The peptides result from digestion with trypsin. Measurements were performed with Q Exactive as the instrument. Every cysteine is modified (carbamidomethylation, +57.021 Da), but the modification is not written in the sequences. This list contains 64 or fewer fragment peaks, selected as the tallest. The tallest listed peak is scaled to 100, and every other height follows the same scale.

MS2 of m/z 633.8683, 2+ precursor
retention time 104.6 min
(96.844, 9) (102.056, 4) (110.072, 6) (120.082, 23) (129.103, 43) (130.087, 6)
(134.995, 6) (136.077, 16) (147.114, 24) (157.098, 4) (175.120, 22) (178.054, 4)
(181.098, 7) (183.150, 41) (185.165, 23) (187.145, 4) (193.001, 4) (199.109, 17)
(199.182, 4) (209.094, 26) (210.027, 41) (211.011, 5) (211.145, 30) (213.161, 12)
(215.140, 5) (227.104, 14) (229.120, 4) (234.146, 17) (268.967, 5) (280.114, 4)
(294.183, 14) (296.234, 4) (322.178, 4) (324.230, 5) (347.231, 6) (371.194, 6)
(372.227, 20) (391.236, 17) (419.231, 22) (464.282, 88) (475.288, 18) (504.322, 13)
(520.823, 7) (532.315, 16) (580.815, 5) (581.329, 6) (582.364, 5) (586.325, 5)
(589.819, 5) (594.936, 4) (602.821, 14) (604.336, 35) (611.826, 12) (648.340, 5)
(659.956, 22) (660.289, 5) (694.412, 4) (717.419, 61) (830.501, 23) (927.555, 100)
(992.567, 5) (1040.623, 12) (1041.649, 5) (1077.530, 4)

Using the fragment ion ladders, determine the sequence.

A neutral mass of 1265.722 Da follows from the precursor at m/z 633.8683 with charge 2+.

y series, read from the C-terminus, starting from water plus a proton (19.018):
y1 147.114: +128.096 = K
y2 234.146: +87.032 = S
y3 347.231: +113.085 = L/I
y4 475.288: +128.057 = Q
y5 604.336: +129.048 = E
y6 717.419: +113.083 = L/I
y7 830.501: +113.082 = L/I
y8 927.555: +97.054 = P
What remains between the final y ion and the whole peptide (MH+)? 339.17 = a gap, not read here

These singly charged ions give only part of the sequence: <gap 339.17>PLLEQLSK. Read L as L or I.

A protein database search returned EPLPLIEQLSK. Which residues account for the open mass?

- EPL: calculated 339.179, observed 339.17
Peptide mass: 1265.723 Da (calculated).

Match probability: 99%
Ions assigned:
102.056	a1+
129.103	y1-H2O+
130.087	y1-NH3+
147.114	y1+
183.150	int. PL-CO
199.109	a2+
209.094	b2-H2O+
211.145	int. PL
227.104	b2+
234.146	y2+
322.178	b3-H2O+
324.230	int. LPL
347.231	y3+
371.194	int. IEQ
419.231	b4-H2O+
464.282	y8++
475.288	y4+
520.823	y9++
532.315	b5-H2O+
581.329	int. PLIEQ
586.325	y5-H2O+
604.336	y5+
694.412	int. PLIEQL
717.419	y6+
830.501	y7+
927.555	y8+